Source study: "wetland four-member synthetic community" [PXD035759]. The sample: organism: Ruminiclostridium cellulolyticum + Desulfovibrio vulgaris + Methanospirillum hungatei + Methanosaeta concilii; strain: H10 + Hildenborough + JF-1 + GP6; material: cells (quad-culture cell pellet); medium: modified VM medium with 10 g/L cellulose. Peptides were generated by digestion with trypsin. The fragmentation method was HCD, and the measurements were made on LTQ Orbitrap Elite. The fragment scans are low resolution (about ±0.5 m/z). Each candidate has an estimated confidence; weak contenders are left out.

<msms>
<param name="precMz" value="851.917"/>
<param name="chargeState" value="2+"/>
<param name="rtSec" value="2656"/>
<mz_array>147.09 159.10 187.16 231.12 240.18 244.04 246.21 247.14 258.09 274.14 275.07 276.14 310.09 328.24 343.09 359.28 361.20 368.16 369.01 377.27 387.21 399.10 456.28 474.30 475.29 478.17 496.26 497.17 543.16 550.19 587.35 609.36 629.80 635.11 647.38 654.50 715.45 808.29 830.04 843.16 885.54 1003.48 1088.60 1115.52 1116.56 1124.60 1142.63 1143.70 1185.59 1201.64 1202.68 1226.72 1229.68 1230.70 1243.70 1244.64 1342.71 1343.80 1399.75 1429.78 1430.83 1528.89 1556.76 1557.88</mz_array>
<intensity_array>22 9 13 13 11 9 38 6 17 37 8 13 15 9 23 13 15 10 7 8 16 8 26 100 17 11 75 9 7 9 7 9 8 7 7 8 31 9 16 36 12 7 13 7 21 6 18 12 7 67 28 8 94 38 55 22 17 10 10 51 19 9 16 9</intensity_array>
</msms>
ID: SWSVTEQYLIPTEK plus a sodium ion in place of a proton (+21.982 Da), site not determined
Chance of being right: 90%
Taxon: Ruminiclostridium cellulolyticum | Measured neutral mass: 1701.819 Da
Explained peaks:
y1: 147.09
imm. W: 159.10
a2: 246.21
b2: 274.14
y2: 276.14
b3-H2O: 343.09
y3-H2O: 359.28
b3: 361.20
y3: 377.27
y4-H2O: 456.28
y4: 474.30
y4 13C: 475.29
y8^2+: 496.26
b5-H2O: 543.16
y5: 587.35
y12^2+: 715.45
precursor-H2O^2+: 843.16
b8: 1003.48
b9: 1116.56
y9-H2O: 1124.60
y9: 1142.63
y9 13C: 1143.70
a10: 1201.64
y10-NH3: 1226.72
b10: 1229.68
b10 13C: 1230.70
y10: 1243.70
y10 13C: 1244.64
y11: 1342.71
y11 13C: 1343.80
a12: 1399.75
y12: 1429.78
y12 13C: 1430.83
b13: 1556.76
b13 13C: 1557.88